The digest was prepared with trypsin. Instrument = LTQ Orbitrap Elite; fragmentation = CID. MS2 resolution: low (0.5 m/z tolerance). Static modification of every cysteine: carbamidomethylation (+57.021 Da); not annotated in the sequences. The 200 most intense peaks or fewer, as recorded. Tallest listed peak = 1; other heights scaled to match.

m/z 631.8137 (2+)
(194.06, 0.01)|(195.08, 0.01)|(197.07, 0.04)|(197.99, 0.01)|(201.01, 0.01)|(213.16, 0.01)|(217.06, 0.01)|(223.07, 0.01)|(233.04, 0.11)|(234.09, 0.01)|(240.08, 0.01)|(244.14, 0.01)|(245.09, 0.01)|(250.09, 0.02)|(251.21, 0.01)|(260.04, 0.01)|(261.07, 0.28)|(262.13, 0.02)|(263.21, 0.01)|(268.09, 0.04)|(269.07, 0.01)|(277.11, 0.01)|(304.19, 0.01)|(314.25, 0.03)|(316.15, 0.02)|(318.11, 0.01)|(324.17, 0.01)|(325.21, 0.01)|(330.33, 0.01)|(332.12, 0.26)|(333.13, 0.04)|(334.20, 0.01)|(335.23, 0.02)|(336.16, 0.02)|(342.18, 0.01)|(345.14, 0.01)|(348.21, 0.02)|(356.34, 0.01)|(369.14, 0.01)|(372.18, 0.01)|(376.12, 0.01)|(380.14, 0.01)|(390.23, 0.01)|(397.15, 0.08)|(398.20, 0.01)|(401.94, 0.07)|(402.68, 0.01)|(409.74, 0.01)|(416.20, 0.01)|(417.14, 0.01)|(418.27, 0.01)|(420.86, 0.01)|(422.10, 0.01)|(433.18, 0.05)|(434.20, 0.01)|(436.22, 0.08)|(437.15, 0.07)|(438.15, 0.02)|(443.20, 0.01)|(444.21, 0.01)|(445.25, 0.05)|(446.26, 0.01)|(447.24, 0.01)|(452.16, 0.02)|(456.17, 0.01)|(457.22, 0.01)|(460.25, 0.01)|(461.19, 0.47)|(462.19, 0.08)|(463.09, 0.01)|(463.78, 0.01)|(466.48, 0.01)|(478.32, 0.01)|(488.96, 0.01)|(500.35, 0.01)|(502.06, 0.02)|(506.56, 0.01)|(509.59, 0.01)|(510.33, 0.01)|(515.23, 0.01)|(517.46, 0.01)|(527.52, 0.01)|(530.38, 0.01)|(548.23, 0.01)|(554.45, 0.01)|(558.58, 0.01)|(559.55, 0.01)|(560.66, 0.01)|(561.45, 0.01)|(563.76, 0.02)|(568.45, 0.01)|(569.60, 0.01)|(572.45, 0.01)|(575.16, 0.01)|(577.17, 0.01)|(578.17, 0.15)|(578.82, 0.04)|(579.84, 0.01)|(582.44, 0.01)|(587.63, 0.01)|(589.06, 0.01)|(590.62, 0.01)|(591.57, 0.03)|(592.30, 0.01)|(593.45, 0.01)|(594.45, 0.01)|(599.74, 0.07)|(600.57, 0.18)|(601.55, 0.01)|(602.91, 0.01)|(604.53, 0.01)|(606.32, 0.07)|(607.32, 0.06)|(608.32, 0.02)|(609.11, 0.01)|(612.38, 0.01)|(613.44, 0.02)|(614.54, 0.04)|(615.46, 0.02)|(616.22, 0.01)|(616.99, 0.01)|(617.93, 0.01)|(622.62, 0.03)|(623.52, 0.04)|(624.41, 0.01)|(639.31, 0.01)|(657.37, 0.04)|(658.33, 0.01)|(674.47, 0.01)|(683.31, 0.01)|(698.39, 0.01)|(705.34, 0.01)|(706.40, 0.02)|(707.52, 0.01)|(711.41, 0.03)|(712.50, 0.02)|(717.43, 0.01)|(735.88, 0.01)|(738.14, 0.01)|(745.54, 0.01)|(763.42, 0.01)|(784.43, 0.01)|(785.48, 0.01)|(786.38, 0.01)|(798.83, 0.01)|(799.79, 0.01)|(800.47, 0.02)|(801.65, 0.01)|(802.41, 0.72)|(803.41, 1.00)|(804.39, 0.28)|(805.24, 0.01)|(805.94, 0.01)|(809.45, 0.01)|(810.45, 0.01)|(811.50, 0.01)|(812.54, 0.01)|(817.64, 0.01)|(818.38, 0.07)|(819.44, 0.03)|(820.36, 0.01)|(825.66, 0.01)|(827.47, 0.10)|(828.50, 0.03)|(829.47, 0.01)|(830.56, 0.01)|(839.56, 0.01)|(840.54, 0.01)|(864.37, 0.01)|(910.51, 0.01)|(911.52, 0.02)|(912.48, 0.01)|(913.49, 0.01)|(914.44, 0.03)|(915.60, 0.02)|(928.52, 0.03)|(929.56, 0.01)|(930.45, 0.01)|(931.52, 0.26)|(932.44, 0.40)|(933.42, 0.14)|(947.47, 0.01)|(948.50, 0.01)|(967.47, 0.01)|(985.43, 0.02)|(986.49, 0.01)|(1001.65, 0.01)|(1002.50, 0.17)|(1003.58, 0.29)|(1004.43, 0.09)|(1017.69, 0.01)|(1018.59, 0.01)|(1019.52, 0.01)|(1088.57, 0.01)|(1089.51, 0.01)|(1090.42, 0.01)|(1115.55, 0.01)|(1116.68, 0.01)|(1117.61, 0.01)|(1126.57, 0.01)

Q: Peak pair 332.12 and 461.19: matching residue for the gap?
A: Observed difference: 129.07. Matching residue: glutamate (E). Residue mass: 129.04.

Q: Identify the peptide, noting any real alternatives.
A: M[Oxidation]LAEPVK[Acetyl]TCR
Assignment confidence: 99%
Other possibilities: nothing close

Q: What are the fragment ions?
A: 802.41 is y6 | 461.19 is b4 | 261.07 is b2 | 931.52 is y7 | 332.12 is b3 | 1002.50 is y8 | 233.04 is a2 | 827.47 is b7 | 462.19 is b4 iso1 | 436.22 is y3 | 606.32 is y4 | 433.18 is a4 | 657.37 is b6 | 914.44 is y7-NH3 | 828.50 is b7 iso1 | 928.52 is b8 | 314.25 is b3-H2O | 335.23 is y2 | 915.60 is y7-NH3 iso1 | 658.33 is b6 iso1 | 929.56 is b8 iso1